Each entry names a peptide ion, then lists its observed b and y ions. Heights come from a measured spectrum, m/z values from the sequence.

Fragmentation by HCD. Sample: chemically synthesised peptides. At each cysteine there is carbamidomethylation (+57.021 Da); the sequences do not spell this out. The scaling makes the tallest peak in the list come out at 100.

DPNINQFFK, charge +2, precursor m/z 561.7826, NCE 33
147.113	47	y1+
213.087	27	b2+
294.181	43	y2+
327.130	43	b3+
440.214	11	b4+
441.250	33	y3+
504.269	42	y8++
569.308	25	y4+
682.315	5	b6+
683.351	100	y5+
796.435	65	y6+
829.384	5	b7+
910.478	60	y7+

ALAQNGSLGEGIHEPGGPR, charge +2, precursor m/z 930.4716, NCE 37
175.119	5	y1+
185.128	36	b2+
256.166	9	b3+
272.172	6	y2+
386.215	7	y4+
483.267	100	y5+
612.310	16	y6+
749.369	25	y7+
838.411	6	y17++
862.453	5	y8+
919.474	39	y9+
1048.517	9	y10+
1105.538	47	y11+
1218.623	23	y12+
1305.655	13	y13+
1362.676	26	y14+
1476.719	24	y15+

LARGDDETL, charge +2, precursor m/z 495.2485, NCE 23
132.102	49	y1+
185.128	2	b2+
233.150	43	y2+
314.656	4	b6++
341.230	2	b3+
379.177	12	b7++
429.701	49	b8++
513.278	4	b5+
628.305	11	b6+
757.348	99	b7+
805.369	3	y7+
858.395	100	b8+
876.406	3	y8+

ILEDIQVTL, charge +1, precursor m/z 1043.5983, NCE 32
227.175	42	b2+
233.150	8	y2+
356.218	15	b3+
460.277	6	y4+
471.245	100	b4+
584.329	29	b5+
712.388	23	b6+
811.456	12	b7+
912.504	2	b8+

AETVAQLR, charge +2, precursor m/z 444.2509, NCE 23
175.119	5	y1+
201.087	64	b2+
288.203	7	y2+
293.687	4	y5++
302.135	21	b3+
344.211	19	y6++
401.203	4	b4+
408.732	2	y7++
416.262	15	y3+
472.240	1	b5+
487.299	86	y4+
586.367	37	y5+
687.415	100	y6+
816.457	1	y7+

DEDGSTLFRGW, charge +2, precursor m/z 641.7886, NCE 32
205.097	15	y1+
245.077	46	b2+
262.119	5	y2+
360.104	10	b3+
417.125	6	b4+
418.220	24	y3+
565.288	73	y4+
678.372	51	y5+
779.420	61	y6+
866.452	40	y7+
923.473	57	y8+
1021.458	14	b9+
1038.500	100	y9+
1078.480	2	b10+

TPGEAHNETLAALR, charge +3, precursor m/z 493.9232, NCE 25
175.119	4	y1+
199.108	14	b2+
272.184	2	y5++
288.203	4	y2+
297.138	4	b6++
354.159	11	b7++
359.240	12	y3+
418.680	28	b8++
430.277	37	y4+
469.204	16	b9++
512.780	7	y9++
525.746	5	b10++
543.361	25	y5+
548.299	12	y10++
561.265	2	b11++
593.268	4	b6+
612.820	5	y11++
641.331	100	y12++
644.409	26	y6+
689.857	54	y13++
773.452	9	y7+
836.353	4	b8+
887.495	7	y8+
937.401	4	b9+

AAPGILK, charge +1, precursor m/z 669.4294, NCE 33
147.113	4	y1+
260.197	18	y2+
297.156	14	b4+
373.281	4	y3+
410.240	15	b5+
430.302	4	y4+
523.324	6	b6+
527.355	100	y5+
598.392	4	y6+

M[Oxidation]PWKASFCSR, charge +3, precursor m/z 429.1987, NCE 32
175.119	15	y1+
211.594	5	y3++
245.095	2	b2+
262.151	34	y2+
285.129	6	y4++
328.645	2	y5++
422.182	100	y3+
428.211	19	y7++
431.175	2	b3+
521.250	12	y8++
569.250	32	y4+
569.777	9	y9++
656.282	35	y5+
727.319	48	y6+
855.414	23	y7+
1041.493	4	y8+

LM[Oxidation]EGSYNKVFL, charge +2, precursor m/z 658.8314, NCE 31
132.102	25	y1+
261.127	74	b2+
279.170	100	y2+
390.169	22	b3+
470.216	9	b8++
519.750	19	b9++
620.377	12	y5+
697.286	12	b6+
811.329	27	b7+
927.493	15	y8+
939.424	27	b8+
1038.492	70	b9+
1056.536	40	y9+
1185.561	13	b10+

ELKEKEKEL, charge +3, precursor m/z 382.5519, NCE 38
132.102	100	y1+
243.134	84	b2+
371.229	16	b3+
379.208	8	b6++
389.239	56	y3+
443.256	16	b7++
452.261	20	y7++
500.271	32	b4+
507.777	12	b8++
518.282	24	y4+
646.377	16	y5+
757.409	16	b6+
775.420	12	y6+

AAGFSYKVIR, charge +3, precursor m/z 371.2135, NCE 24
143.081	12	b2+
175.119	5	y1+
258.187	1	y4++
288.203	4	y2+
339.719	3	y5++
383.235	19	y6++
387.271	10	y3+
456.769	12	y7++
485.279	100	y8++
515.366	15	y4+
520.798	68	y9++
678.430	12	y5+
765.462	22	y6+
912.530	1	y7+

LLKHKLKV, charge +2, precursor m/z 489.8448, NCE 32
118.086	5	y1+
227.175	26	b2+
246.181	40	y2+
312.713	9	y5++
355.270	3	b3+
359.265	13	y3+
367.258	2	b6++
376.761	59	y6++
431.305	77	b7++
433.303	55	y7++
487.360	32	y4+
492.329	7	b4+
620.424	23	b5+
624.419	100	y5+
733.508	27	b6+
752.514	93	y6+
861.603	2	b7+
865.598	18	y7+